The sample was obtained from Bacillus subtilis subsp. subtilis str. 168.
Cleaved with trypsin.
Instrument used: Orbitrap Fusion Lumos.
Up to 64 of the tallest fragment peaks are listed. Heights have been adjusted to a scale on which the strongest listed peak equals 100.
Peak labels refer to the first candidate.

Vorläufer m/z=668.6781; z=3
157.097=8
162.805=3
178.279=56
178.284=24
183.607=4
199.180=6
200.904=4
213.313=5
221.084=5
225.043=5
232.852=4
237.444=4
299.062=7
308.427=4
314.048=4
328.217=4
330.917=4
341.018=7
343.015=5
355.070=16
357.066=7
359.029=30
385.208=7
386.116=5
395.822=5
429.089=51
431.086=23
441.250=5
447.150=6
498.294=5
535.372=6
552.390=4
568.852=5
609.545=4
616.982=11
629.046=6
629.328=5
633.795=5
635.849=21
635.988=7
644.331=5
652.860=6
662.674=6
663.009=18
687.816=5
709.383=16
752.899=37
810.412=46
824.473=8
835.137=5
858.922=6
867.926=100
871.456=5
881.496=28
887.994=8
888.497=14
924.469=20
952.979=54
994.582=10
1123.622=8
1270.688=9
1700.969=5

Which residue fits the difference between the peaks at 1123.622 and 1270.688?
The step is 147.066; phenylalanine (F) has residue mass 147.068 and matches it.

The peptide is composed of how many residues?
19 residues in total.

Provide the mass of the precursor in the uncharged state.
2003.012 Da, calculated as (m/z − 1.00728) × 3.

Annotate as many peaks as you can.
y8	824.473
y9	881.496
y9^2+	441.250
y10	994.582
y11	1123.622
y12	1270.688
y12^2+	635.849
y13^2+	709.383
y14^2+	752.899
y15^2+	810.412
y16^2+	867.926
y17^2+	924.469
y18^2+	952.979
b2	157.097
b4	385.208
b13^2+	687.816
y16-H2O^2+	858.922
precursor-H2O^3+	662.674
precursor-NH3^3+	663.009

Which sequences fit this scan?
VGIDDSFFELGGHSLLAAR, probability 99%

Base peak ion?
The signal at m/z 867.926 is annotated y16^2+: the last 16 residues (DDSFFELGGHSLLAAR), charge 2+.

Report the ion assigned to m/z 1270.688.
At m/z 1270.688: y12, corresponding to the last 12 residues (FELGGHSLLAAR), charge 1+.

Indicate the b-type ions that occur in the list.
b2, b4 and b13.

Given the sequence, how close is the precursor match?
Calc. m/z 668.6777, error +0.6 ppm.